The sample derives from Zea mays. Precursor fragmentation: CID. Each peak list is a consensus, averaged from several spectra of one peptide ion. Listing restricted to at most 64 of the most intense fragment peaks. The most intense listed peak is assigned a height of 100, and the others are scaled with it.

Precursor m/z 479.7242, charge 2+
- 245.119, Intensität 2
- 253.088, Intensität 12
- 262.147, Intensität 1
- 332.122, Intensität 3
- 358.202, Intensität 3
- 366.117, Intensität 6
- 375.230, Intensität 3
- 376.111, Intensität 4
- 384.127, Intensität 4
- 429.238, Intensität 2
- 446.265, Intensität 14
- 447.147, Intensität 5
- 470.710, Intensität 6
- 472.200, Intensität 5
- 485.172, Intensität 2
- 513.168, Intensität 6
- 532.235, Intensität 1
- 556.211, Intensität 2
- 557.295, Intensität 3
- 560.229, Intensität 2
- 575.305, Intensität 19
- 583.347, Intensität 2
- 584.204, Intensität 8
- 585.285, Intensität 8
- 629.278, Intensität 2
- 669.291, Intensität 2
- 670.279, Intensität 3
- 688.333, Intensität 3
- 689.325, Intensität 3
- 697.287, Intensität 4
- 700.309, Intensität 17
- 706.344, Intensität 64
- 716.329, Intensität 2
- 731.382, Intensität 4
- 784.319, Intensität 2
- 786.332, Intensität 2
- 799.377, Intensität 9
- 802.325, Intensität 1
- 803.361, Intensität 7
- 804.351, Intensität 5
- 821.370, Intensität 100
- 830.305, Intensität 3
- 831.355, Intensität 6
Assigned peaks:
ion	m/z
y_7	821.370
y_6	706.344
y_5	575.305
y_4	446.265
b_2	253.088
b_5	584.204
y_7-H2O	803.361
precursor-H2O²⁺	470.710
b_4	513.168
b_3-H2O	366.117
y_7-H2O iso1	804.351
DMEA internal	447.147
b_6	697.287
DME internal	376.111
b_3	384.127
y_3	375.230
y_6-H2O	688.333
y_5-H2O	557.295
MEA internal	332.122
y_3-NH3	358.202
y_6-H2O iso1	689.325
a_4	485.172
y_2-NH3	245.119
a_5	556.211
y_4-NH3	429.238
b_7	784.319
a_6	669.291
y_2	262.147
Candidate peptides:
1. HDMEALSR 99%
Elemental formula: C38H63N13O14S
Calculated mass: 957.4338 Da
Bond coverage: 7 of 7
Stretches of unproven order: none